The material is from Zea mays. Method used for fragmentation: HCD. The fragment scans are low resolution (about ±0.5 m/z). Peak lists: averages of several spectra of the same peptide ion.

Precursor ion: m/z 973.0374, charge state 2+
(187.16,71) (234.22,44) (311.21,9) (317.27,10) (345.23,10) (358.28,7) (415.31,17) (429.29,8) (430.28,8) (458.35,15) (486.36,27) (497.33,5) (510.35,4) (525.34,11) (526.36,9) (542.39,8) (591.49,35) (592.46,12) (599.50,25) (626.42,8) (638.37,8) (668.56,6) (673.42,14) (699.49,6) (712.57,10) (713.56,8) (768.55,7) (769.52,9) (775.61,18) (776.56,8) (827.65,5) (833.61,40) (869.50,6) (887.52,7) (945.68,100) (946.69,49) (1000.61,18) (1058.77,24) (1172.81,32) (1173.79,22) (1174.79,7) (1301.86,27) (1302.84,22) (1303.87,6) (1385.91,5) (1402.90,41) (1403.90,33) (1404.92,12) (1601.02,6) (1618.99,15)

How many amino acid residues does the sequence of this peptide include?
Its length is 18 residues.

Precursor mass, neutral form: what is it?
Applying (m/z − 1.00728) × 2 yields 1944.060 Da.

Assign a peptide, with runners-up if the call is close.
DVLSQTENILGALMILSK, 99%

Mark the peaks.
187.16 a2
234.22 y2
311.21 b3-NH3
415.31 b4
525.34 b5-H2O
591.49 y5
592.46 y5 isotope
626.42 b6-H2O
775.61 y7
776.56 y7 isotope
869.50 b8-H2O
887.52 b8
945.68 y9
946.69 y9 isotope
1000.61 b9
1058.77 y10
1172.81 y11
1173.79 y11 isotope
1301.86 y12
1302.84 y12 isotope
1385.91 y13-NH3
1402.90 y13
1403.90 y13 isotope
1601.02 y15-NH3

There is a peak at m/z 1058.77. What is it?
Assignment for m/z 1058.77: y10, i.e. the last 10 residues (ILGALMILSK), charge 1+.

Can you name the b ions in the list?
b4, b8 and b9.

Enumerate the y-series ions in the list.
y2, y5, y7, y9, y10, y11, y12 and y13.